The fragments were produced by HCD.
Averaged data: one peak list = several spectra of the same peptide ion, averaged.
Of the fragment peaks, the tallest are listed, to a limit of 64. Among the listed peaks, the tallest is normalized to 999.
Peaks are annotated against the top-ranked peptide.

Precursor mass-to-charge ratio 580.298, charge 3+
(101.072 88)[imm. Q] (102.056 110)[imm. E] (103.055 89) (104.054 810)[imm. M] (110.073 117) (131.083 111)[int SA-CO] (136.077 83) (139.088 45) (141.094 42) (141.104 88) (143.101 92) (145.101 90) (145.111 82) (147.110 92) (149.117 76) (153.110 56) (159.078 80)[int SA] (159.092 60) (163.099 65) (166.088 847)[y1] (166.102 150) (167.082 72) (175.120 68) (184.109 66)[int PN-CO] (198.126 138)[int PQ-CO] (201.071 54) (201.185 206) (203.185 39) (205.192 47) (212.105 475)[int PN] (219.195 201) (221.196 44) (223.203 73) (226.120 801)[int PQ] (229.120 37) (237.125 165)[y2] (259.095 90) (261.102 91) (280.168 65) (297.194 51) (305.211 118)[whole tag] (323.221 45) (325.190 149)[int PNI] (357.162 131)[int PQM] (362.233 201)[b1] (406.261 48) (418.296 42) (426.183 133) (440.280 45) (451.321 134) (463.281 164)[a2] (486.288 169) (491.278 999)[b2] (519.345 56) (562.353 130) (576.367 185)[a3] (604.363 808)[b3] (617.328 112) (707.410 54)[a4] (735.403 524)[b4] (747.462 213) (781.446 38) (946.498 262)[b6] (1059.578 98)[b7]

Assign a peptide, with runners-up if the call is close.
(+304.21)-GEIMPNIPQMSAF [0.99]